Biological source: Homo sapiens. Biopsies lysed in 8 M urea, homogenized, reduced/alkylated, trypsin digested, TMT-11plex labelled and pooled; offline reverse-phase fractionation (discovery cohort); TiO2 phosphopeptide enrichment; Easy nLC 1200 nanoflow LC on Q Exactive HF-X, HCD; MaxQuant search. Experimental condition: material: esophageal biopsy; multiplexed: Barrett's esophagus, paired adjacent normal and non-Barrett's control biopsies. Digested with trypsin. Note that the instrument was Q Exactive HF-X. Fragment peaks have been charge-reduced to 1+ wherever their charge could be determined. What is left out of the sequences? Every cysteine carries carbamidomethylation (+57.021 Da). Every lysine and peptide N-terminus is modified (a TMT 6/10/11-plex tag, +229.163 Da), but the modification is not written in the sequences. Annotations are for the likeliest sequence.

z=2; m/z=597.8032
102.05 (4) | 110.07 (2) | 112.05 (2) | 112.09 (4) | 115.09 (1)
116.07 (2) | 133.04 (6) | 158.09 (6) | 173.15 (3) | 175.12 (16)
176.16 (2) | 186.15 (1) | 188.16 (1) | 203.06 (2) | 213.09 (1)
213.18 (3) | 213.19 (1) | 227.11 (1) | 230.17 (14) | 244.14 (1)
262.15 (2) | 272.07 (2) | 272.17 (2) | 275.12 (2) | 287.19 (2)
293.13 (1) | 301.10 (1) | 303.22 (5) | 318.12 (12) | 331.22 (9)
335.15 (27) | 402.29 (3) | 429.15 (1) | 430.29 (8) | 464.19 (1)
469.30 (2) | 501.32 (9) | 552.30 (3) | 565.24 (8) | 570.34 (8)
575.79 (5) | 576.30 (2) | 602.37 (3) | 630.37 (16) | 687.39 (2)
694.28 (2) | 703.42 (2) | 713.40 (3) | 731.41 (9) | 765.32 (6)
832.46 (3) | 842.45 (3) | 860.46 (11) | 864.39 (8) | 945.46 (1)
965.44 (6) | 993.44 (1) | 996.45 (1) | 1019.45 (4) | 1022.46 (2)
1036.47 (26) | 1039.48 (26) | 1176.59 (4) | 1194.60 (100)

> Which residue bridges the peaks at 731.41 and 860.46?
The residue mass of glutamate (E) is 129.04, which matches the gap of 129.05.

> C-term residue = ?
It is arginine (R).

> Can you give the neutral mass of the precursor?
1193.592 Da, where the mass equals 2 times (m/z − 1.00728).

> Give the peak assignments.
175.12 y1+, 335.15 y2+, 464.19 y3+, 565.24 y4+, 694.28 y5+, 765.32 y6+, 864.39 y7+, 331.22 b1+, 430.29 b2+, 501.32 b3+, 630.37 b4+, 731.41 b5+, 860.46 b6+, 158.09 y1-NH3+, 318.12 y2-NH3+, 713.40 b5-H2O+, 842.45 b6-H2O+, 303.22 a1+, 402.29 a2+, 602.37 a4+, 703.42 a5+, 832.46 a6+, 1194.60 prec+, 102.05 E immonium, 112.09 R-NH3 immonium, 133.04 C(cam) immonium, 230.17 cleaved tag

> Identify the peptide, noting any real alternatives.
TVAETECR, very high

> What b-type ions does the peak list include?
b1, b2, b3, b4, b5 and b6.